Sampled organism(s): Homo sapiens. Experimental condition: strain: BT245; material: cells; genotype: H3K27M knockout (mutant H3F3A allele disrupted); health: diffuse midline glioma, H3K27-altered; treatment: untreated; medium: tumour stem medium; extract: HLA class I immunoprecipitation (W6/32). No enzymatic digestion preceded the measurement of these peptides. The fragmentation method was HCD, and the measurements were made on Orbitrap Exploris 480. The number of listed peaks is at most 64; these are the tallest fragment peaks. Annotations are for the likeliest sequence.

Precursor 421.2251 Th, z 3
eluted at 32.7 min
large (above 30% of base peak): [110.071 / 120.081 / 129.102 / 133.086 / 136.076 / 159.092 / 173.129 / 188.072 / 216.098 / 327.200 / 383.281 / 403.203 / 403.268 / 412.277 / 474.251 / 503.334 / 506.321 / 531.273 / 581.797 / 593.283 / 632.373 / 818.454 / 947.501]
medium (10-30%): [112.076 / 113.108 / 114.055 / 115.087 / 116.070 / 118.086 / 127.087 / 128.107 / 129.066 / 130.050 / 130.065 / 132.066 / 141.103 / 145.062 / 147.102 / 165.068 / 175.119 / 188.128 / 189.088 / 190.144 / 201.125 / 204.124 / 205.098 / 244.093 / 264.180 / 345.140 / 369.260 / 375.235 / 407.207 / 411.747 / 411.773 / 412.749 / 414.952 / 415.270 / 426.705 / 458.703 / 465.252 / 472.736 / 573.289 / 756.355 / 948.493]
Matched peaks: 375.24 = y3+ +RLS | 503.33 = y4+ +K | 632.37 = y5+ +E | 818.45 = y6+ +W | 947.50 = y7+ +E | 474.25 = y7++ | 531.27 = y8++ +N | 581.80 = y9++ +T | 201.13 = b2+ +VT | 573.29 = y9-NH3++ | 173.13 = a2+ | 345.14 = internal TNE | 159.09 = immonium W
First choice: VTNEWEKRLS
ID confidence: 99%
Formula: C55H88N16O18
Precursor mass error: +5.7 ppm
Bonds covered: 7 of 9
Source protein: Band 4.1-like protein 3 (EPB41L3, Q9Y2J2)
Taxon: Homo sapiens
Order not fixed by the main ion series: R8-S10